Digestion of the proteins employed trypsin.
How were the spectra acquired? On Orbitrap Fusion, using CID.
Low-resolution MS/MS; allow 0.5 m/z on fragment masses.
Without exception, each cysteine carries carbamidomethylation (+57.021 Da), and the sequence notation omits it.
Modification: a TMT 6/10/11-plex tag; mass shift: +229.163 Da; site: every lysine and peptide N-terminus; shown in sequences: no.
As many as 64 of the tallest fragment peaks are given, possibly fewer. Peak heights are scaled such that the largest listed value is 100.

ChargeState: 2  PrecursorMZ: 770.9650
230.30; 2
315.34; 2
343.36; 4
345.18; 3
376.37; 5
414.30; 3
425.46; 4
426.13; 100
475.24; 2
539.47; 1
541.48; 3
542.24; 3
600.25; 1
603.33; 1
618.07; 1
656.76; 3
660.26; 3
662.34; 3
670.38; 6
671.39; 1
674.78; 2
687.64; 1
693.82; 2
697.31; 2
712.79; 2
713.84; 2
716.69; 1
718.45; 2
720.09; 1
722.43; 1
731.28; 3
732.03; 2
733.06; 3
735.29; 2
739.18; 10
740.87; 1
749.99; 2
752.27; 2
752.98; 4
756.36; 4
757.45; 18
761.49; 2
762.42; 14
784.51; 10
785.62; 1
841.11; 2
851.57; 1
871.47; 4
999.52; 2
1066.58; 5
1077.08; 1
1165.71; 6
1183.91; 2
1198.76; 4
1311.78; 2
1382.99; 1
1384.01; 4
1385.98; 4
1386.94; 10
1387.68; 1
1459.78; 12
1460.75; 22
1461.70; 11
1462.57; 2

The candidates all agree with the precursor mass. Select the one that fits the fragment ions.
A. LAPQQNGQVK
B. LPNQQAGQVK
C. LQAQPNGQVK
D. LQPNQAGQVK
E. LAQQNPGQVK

Answer E: LAQQNPGQVK. Ion types: b and y; matched: 10 for A, 10 for B, 13 for C, 10 for D and 16 for E.

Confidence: very strong
Annotation: 757.45 (y5), 784.51 (b5), 1165.71 (b9), 670.38 (b4), 376.37 (y1), 1066.58 (b8), 343.36 (b1), 871.47 (y6), 1198.76 (y9), 542.24 (b3), 660.26 (y4), 414.30 (b2), 999.52 (y7), 315.34 (a1), 671.39 (b4 13C), 785.62 (b5 13C)